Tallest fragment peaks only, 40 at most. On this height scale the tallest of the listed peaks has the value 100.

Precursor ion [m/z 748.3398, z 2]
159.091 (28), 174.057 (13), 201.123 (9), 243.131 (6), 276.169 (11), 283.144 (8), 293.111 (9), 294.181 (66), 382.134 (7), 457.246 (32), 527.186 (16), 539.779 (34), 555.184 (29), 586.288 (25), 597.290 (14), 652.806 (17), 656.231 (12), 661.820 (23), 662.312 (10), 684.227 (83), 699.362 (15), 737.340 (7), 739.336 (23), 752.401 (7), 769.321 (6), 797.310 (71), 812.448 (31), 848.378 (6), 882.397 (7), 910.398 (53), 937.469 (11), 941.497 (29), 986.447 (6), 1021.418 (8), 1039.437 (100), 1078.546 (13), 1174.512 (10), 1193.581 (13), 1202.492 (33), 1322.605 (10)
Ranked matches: {"(+42.01)-MEDHELIEYFK": "confident, 99%"}
PTMs: acetylation on the N-terminus
Molecular formula: C68H98N14O22S
Mass error: -3.4 ppm
Share of listed intensity explained: 88%
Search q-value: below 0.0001
From protein: Translation initiation factor eIF2B subunit alpha (Eif2b1, A0A8C2MXF7)
Residues: 1-11
Order taken from the database: F10-K11
What each peak is:
174.057  b1
243.131  internal-EL
276.169  y2-H2O
293.111  internal-EY
294.181  y2
382.134  internal-EDH
457.246  y3
527.186  a4
539.779  y8^2
555.184  b4
586.288  y4
597.290  y9^2
652.806  y10-H2O^2
656.231  a5
661.820  y10^2
684.227  b5
699.362  y5
739.336  prec-H2O^2
797.310  b6
812.448  y6
882.397  a7
910.398  b7
941.497  y7
1021.418  b8-H2O
1039.437  b8
1078.546  y8
1193.581  y9
1202.492  b9
1322.605  y10

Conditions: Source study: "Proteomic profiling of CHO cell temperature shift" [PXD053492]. The origin of the sample is Cricetulus griseus. The proteins underwent trypsin digestion. Acquisition details: instrument Orbitrap Eclipse, fragmentation HCD.